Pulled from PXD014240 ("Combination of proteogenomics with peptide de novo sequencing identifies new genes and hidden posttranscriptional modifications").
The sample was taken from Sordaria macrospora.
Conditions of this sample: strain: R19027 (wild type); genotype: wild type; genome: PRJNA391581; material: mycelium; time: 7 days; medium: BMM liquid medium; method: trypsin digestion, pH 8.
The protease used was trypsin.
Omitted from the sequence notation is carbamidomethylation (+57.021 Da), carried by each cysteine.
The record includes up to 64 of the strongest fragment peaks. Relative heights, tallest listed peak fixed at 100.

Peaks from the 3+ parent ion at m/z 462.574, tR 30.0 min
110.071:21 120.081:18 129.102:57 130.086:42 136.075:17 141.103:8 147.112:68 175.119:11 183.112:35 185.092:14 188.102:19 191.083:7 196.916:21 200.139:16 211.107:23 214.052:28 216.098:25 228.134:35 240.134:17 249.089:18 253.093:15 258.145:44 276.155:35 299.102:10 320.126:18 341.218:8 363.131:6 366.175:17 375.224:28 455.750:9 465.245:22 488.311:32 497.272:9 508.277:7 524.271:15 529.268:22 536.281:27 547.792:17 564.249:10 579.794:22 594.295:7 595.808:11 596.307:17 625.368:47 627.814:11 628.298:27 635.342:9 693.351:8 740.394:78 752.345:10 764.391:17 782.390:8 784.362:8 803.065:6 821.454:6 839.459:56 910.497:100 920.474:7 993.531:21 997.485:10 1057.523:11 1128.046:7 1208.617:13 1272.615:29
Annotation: 110.071 H immonium; 129.102 y(1)-H2O; 130.086 y(1)-NH3; 147.112 y(1); 188.102 int. NT-CO; 200.139 a(2); 211.107 b(2)-NH3; 216.098 int. NT; 228.134 b(2); 249.089 int. TM[+15.9949]; 253.093 int. DH; 258.145 y(2)-H2O; 276.155 y(2); 320.126 int. TM[+15.9949]A; 363.131 int. NTM[+15.9949]; 366.175 int. DHL; 375.224 y(3); 455.750 y(8)++; 465.245 int. VDHL; 488.311 y(4); 497.272 y(9)-CH4SO++; 529.268 y(9)++; 547.792 y(10)-CH4SO++; 579.794 y(10)++; 625.368 y(5); 627.814 y(11)-H2O++; 628.298 y(11)-NH3++; 740.394 y(6); 821.454 y(7)-H2O; 839.459 y(7); 910.497 y(8); 993.531 y(9)-CH4SO; 1057.523 y(9); 1208.617 y(11)-CH4SO; 1272.615 y(11)
Leading candidate: INTM[+15.9949]AVDHLVEK
Estimated probability: 0.99
PTMs: oxidation on M4
Chemical formula: C59H100N16O20S
Theoretical neutral mass: 1384.7021 Da
Bond coverage: 11 of 11
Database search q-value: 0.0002
Organism: Sordaria macrospora
Precursor neutral mass: 1384.700 Da
Specificity: one end was not made by the enzyme